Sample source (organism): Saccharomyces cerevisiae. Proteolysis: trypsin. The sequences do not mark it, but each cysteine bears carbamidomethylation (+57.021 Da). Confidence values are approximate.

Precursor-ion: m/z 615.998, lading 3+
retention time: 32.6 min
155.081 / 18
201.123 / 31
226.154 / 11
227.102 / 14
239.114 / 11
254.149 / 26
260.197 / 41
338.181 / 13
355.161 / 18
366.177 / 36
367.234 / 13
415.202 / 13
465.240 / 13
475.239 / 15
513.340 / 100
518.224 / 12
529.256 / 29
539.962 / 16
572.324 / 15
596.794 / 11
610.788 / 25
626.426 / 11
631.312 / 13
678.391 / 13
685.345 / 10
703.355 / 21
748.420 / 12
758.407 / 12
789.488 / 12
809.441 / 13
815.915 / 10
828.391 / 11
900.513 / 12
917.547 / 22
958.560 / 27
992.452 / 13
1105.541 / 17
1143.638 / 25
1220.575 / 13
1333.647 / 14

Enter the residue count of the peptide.
16 residues.

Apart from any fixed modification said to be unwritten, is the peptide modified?
No.

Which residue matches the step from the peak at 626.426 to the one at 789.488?
The spacing of 163.062 matches tyrosine (Y), whose residue mass is 163.063.

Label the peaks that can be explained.
260.20: y2 +LK
513.34: y5 +PGV
626.43: y6 +I
789.49: y7 +Y
917.55: y8 +Q
1143.64: y10 +PE
572.32: y10(2+)
809.44: y14(2+)
539.96: y14(3+)
366.18: b3 +VEH
703.36: b6 +VTH
529.26: b9(2+) +PEQ
1220.58: b10 +Y
610.79: b10(2+)
1333.65: b11 +I
900.51: y8-NH3
685.35: b6-H2O
201.12: a2
338.18: a3
155.08: internal-PG
227.10: internal-PE
239.11: internal-TH
254.15: internal-PGV
355.16: internal-PEQ
367.23: internal-IPGV
475.24: internal-HVTH
518.22: internal-PEQY
631.31: internal-PEQYI

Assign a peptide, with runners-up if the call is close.
VEHVTHPEQYIPGVLK (prob. 99%)